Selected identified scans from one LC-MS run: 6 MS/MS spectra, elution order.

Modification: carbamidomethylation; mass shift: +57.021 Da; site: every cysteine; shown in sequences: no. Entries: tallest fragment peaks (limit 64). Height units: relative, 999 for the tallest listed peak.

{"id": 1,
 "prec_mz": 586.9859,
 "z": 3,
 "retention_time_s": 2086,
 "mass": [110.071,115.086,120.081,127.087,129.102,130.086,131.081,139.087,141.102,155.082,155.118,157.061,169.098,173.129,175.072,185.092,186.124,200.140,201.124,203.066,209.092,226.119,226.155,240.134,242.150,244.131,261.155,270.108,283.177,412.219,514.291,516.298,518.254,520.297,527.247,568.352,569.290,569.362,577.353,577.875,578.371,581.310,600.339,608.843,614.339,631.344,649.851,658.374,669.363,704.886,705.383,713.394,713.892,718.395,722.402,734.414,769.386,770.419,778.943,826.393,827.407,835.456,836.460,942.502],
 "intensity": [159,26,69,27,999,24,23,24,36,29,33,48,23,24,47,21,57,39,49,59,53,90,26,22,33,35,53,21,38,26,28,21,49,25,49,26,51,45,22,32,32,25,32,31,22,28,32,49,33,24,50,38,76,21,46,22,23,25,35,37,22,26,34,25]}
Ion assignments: 175.072: a2, 203.066: b2, 581.310: p-NH3+++, 608.843: y11++, 649.851: y12-NH3++, 658.374: y12++, 713.394: y13-H2O++, 713.892: y13-NH3++, 722.402: y13++, 770.419: y14-NH3++, 778.943: y14++, 835.456: b15++, 836.460: y15++, 942.502: y9-NH3
Sequence: SDIQVKELEKRASGQA, 90%
Modified residues: none; Stretches of unproven order: K6-Q15

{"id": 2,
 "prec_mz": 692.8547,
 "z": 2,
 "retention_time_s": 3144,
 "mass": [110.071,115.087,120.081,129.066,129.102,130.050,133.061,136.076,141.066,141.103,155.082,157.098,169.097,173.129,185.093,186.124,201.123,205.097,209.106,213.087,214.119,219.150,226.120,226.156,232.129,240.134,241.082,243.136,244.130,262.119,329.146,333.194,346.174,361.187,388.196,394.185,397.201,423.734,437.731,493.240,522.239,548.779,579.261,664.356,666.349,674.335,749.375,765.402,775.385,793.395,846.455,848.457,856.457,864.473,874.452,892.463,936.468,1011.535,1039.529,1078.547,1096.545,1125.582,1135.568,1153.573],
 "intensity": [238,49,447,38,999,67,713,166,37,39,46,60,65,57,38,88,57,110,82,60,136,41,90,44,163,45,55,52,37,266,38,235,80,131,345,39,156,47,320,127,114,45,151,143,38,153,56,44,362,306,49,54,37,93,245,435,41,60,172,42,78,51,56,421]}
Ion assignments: 110.071: Imm-H, 120.081: Imm-F, 129.066: int(AG), 129.102: int(GV-CO), 133.061: y1, 157.098: int(GV), 173.129: int(TV-CO), 201.123: int(TV), 205.097: int(FG), 209.106: b2, 214.119: y2-H2O, 232.129: y2, 262.119: int(FGG), 329.146: y4-NH3, 346.174: y4, 361.187: int(VFGG), 388.196: b9-H2O++, 394.185: b5, 397.201: b9++, 437.731: b10-H2O++, 493.240: y5, 522.239: b6, 548.779: b12++, 579.261: b7, 674.335: b8-H2O, 765.402: a9, 775.385: b9-H2O, 793.395: b9, 864.473: a10, 874.452: b10-H2O, 892.463: b10, 1011.535: a11, 1039.529: b11, 1078.547: b12-H2O, 1096.545: b12, 1125.582: a13, 1135.568: b13-H2O, 1153.573: b13
Sequence: HAAGGQGLTVFGGVN, 99%
Modified residues: none; Stretches of unproven order: H1-A2, A3-G5, L8-T9

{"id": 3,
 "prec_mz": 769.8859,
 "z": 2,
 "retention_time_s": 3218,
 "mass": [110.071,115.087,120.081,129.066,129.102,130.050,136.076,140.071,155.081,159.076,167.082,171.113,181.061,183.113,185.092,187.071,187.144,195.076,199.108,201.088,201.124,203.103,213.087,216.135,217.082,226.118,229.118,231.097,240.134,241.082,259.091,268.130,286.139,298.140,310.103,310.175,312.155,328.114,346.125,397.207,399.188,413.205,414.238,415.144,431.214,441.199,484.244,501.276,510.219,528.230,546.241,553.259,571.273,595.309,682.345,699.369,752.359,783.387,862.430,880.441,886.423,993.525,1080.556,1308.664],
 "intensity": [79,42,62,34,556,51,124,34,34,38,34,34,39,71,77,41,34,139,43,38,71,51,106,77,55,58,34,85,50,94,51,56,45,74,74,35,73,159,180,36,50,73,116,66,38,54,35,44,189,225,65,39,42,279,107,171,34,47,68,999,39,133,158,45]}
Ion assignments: 136.076: Imm-Y, 167.082: int(SP-H2O), 171.113: int(PT-CO), 183.113: int(LS-H2O), 185.092: int(SP), 199.108: int(PT), 201.124: int(LS), 203.103: a2, 213.087: b2-H2O, 216.135: int(SK), 217.082: int(TD), 229.118: int(DL), 231.097: b2, 268.130: int(PTS-H2O), 286.139: int(PTS), 310.175: y2, 328.114: b3-H2O, 346.125: b3, 397.207: y3, 441.199: b4-H2O, 528.230: b5-H2O, 546.241: b5, 571.273: int(PTSPTS), 595.309: y5, 682.345: y6, 783.387: y7, 862.430: y8-H2O, 880.441: y8, 993.525: y9, 1080.556: y10, 1308.664: y12
Sequence: ETDLSIPTSPTSKY, 99%
Modified residues: none; Stretches of unproven order: E1-T2, P10-T11, K13-Y14

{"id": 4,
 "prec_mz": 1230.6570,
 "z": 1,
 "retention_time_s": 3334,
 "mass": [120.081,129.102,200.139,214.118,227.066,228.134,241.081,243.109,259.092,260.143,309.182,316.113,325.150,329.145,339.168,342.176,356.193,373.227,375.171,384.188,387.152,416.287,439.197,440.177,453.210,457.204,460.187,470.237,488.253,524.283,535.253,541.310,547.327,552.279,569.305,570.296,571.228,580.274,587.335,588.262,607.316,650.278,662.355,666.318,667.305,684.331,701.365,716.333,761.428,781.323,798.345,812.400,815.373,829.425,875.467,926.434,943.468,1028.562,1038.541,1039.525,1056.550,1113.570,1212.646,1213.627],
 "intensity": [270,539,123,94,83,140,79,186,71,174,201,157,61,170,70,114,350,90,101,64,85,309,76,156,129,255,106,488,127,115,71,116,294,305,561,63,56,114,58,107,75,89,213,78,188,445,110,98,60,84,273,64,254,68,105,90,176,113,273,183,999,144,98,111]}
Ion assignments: 200.139: a2, 214.118: int(NV), 228.134: b2, 243.109: int(QN), 260.143: int(MK), 329.145: int(NVD), 342.176: int(QNV), 356.193: b3, 373.227: int(MKI), 375.171: int(DMK), 416.287: y4, 457.204: int(QNVD), 460.187: int(NVDM), 470.237: b4, 488.253: int(DMKI), 541.310: a5, 547.327: y5, 552.279: b5-NH3, 569.305: b5, 662.355: y6, 666.318: b6-H2O, 667.305: b6-NH3, 684.331: b6, 761.428: y7, 798.345: b7-NH3, 815.373: b7, 875.467: y8, 926.434: b8-NH3, 943.468: b8, 1028.562: a9, 1038.541: b9-H2O, 1039.525: b9-NH3, 1056.550: b9, 1113.570: b10, 1212.646: p-H2O, 1213.627: p-NH3
Sequence: NLQNVDMKIGV, 99%
Modified residues: none; Stretches of unproven order: N1-L2

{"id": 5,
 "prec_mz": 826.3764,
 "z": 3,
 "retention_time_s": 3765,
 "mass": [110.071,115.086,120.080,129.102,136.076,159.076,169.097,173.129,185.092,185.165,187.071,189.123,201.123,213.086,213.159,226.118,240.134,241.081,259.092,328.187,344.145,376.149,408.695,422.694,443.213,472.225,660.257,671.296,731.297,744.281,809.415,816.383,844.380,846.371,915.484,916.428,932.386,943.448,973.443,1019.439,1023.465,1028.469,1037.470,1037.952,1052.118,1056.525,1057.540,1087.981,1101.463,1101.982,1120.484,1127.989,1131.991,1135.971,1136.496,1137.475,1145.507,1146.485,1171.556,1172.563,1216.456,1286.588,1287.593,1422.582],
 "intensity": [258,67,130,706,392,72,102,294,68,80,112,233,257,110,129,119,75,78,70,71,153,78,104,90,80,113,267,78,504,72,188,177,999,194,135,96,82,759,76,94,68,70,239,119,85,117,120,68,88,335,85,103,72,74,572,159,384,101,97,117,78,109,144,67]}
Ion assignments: 110.071: Imm-H, 120.080: Imm-F, 159.076: int(DA-CO), 173.129: int(SL-CO), 185.165: int(IV-CO), 187.071: int(DA), 189.123: y2, 201.123: int(SL), 213.159: int(IV), 241.081: int(EE-H2O), 259.092: int(EE), 328.187: int(VLD), 344.145: int(LDD), 422.694: b8++, 443.213: int(VLDD), 472.225: b9++, 660.257: b6, 671.296: y6, 731.297: b7, 816.383: a8, 844.380: b8, 943.448: b9, 1019.439: y9, 1056.525: b10, 1101.463: b20++, 1120.484: y10, 1136.496: b21-NH3++, 1171.556: b11, 1172.563: b11 isotope, 1286.588: b12, 1287.593: b12 isotope
Sequence: SGREDDAIVLDDATSFNHEESLG, 99%
Modified residues: none; Stretches of unproven order: S1-D6, S15-N17, H18-E20, L22-G23

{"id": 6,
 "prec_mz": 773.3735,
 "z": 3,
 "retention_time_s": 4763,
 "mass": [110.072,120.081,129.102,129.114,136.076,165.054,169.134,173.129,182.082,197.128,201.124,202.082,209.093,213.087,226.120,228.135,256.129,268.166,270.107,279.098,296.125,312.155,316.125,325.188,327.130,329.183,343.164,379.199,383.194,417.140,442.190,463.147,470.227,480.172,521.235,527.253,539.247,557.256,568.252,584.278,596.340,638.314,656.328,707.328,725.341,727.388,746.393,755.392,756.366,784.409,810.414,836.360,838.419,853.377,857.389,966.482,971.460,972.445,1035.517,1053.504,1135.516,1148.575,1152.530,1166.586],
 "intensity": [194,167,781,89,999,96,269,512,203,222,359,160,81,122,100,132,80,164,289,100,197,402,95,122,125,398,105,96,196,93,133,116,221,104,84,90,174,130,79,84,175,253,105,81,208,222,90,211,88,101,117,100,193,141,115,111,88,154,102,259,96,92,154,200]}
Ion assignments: 136.076: Imm-Y, 173.129: a2, 182.082: y1, 201.124: b2, 268.166: int(PVA), 270.107: int(GPD), 279.098: y2-NH3, 296.125: y2, 312.155: b3-NH3, 316.125: int(SNN), 325.188: int(VQP), 327.130: int(GPDG), 329.183: b3, 383.194: int(PDGL), 470.227: int(PVDAS), 480.172: y4-NH3, 557.256: int(PVDASS), 596.340: b6, 727.388: b7, 784.409: b8, 1053.504: b11, 1148.575: b12-H2O, 1152.530: y11, 1166.586: b12
Sequence: TVQPVAMGPDGLPVDASSVSNNY, 90%
Modified residues: none; Stretches of unproven order: T1-V2, P4-A6, P9-G11, P13-N21

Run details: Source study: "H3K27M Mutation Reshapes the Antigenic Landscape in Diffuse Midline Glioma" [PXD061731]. The sample material stems from Homo sapiens. Experimental condition: strain: BT245; material: cells; genotype: H3K27M knockout (mutant H3F3A allele disrupted); health: diffuse midline glioma, H3K27-altered; treatment: untreated; medium: tumour stem medium; extract: HLA class I immunoprecipitation (W6/32). These are peptides measured without any protease digest. Setup: Orbitrap Exploris 480, HCD.